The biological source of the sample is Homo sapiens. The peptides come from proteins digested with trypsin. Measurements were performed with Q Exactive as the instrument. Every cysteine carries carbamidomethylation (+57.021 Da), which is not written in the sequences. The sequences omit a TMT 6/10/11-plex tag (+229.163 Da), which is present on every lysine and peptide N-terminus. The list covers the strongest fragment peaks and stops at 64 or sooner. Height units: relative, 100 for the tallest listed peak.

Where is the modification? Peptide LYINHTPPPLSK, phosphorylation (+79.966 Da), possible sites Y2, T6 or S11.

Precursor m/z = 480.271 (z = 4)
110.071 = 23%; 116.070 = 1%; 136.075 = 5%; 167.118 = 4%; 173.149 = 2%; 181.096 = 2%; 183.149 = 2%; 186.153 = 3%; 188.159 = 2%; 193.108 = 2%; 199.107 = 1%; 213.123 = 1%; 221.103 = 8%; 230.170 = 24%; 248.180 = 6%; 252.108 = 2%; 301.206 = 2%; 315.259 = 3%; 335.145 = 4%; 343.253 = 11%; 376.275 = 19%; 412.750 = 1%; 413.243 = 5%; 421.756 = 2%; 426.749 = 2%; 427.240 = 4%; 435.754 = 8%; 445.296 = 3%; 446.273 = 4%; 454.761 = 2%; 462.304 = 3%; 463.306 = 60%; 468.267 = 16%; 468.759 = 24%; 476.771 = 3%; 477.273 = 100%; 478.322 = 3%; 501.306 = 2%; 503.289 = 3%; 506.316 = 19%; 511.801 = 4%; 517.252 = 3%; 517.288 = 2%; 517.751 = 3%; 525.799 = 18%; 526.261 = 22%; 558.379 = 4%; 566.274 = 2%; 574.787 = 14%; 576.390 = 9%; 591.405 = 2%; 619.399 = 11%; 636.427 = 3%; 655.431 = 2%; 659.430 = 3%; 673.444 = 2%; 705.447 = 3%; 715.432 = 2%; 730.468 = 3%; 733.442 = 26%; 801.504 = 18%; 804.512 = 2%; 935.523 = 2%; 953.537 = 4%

b2 at 506.316, b3 at 619.399 and b4 at 733.442 can be matched with the modification on T6, but not with it on Y2. The observation of y2 at 463.306, b6^2 at 526.261 and b7^2 at 574.787 is consistent with T6 and inconsistent with S11. Site: T6. Peptide: LYINHT(+79.97)PPPLSK.

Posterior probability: 99%
Ions assigned: Imm-H (110.071); Imm-Y (136.075); whole tag (230.170); NH internal (252.108); a1 (315.259); b1 (343.253); y1 (376.275); b5-H2O^2 (426.749); b5-NH3^2 (427.240); b5^2 (435.754); y2-H2O (445.296); y2 (463.306); b6-H3PO4^2 (477.273); a2 (478.322); b2 (506.316); b6-H2O^2 (517.252); b6-NH3^2 (517.751); b7-H3PO4^2 (525.799); b6^2 (526.261); y3-H2O (558.379); b7-NH3^2 (566.274); b7^2 (574.787); y3 (576.390); a3 (591.405); b3 (619.399); y4-H2O (655.431); y4 (673.444); a4 (705.447); b4-H2O (715.432); b4 (733.442); b6-H3PO4 (953.537)